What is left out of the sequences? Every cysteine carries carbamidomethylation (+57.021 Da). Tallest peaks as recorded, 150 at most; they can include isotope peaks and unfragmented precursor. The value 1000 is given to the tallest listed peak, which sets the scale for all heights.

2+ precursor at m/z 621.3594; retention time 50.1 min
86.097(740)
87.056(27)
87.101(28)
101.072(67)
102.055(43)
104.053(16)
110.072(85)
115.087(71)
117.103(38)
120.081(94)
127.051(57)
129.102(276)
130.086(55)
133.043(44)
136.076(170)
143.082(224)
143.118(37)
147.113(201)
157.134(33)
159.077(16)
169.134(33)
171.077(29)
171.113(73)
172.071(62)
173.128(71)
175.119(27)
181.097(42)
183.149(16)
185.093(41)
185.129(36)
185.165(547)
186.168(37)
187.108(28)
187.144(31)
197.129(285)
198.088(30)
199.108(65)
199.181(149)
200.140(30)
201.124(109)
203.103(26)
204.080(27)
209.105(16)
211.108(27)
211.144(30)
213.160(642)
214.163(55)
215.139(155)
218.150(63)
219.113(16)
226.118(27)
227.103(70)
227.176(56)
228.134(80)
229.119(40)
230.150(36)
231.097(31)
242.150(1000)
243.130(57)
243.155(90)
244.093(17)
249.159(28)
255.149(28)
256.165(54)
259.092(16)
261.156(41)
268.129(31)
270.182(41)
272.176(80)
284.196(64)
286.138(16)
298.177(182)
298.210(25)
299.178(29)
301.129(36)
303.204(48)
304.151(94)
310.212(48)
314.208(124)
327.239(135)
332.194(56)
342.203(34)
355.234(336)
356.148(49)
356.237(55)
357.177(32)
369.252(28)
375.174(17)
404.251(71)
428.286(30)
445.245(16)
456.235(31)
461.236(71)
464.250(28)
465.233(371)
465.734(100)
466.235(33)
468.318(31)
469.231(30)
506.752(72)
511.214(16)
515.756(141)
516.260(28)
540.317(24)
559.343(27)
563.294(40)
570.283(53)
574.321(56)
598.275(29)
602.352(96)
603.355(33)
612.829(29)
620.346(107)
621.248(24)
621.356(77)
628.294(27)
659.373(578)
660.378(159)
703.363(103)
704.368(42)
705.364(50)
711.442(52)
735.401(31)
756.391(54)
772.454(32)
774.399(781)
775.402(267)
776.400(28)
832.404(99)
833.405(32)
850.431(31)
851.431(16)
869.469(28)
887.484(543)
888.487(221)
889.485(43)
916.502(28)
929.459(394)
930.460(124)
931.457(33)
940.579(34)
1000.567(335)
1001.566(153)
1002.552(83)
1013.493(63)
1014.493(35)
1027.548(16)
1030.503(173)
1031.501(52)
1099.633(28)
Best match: AAVLIDGPTTGVK - near certain, 99%
Modified residues: none
Calculated mass: 1240.7027 Da
Precursor mass error: +1.2 ppm
Explained intensity: 60%
Cleavages seen: 9 of 12
Observed mass: 1240.704 Da
Peaks accounted for: 242.150 -> b3 | 774.399 -> y8 | 86.097 -> L/I immonium | 213.160 -> internal-VL | 659.373 -> y7 | 185.165 -> internal-VL-CO | 887.484 -> y9 | 355.234 -> b4 | 1000.567 -> y10 | 129.102 -> y1-H2O | 775.402 -> y8 iso1 | 143.082 -> b2 | 888.487 -> y9 iso1 | 147.113 -> y1 | 660.378 -> y7 iso1 | 1001.566 -> y10 iso1 | 199.181 -> internal-LI-CO | 327.239 -> a4 | 201.124 -> internal-ID-CO | 602.352 -> y6 | 243.155 -> b3 iso1 | 621.356 -> p++ | 171.113 -> internal-AV | 115.087 -> a2 | 404.251 -> y4 | 199.108 -> internal-PT | 284.196 -> internal-AVL | 227.176 -> internal-LI | 130.086 -> y1-NH3 | 356.237 -> b4 iso1 | 214.163 -> internal-VL iso1 | 756.391 -> y8-H2O | 303.204 -> y3 | 889.485 -> y9 iso2 | 181.097 -> internal-PT-H2O | 185.093 -> internal-TT-H2O | 229.119 -> internal-ID | 186.168 -> internal-VL-CO iso1 | 143.118 -> internal-AV-CO | 342.203 -> internal-LID | 603.355 -> y6 iso1 | 357.177 -> internal-GPTT | 468.318 -> b5 | 869.469 -> y9-H2O | 87.101 -> L/I immonium iso1 | 776.400 -> y8 iso2 | 1099.633 -> y11 | 203.103 -> internal-TT | 159.077 -> internal-TG | 286.138 -> internal-IDG

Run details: Taxonomy: Giardia lamblia ATCC 50803. The sample: material: trophozoite cells; medium: TYI-S-33; strain: WB-C6; genotype: parental, metronidazole sensitive. Digest: trypsin. Run on Q Exactive Plus, fragmented with HCD.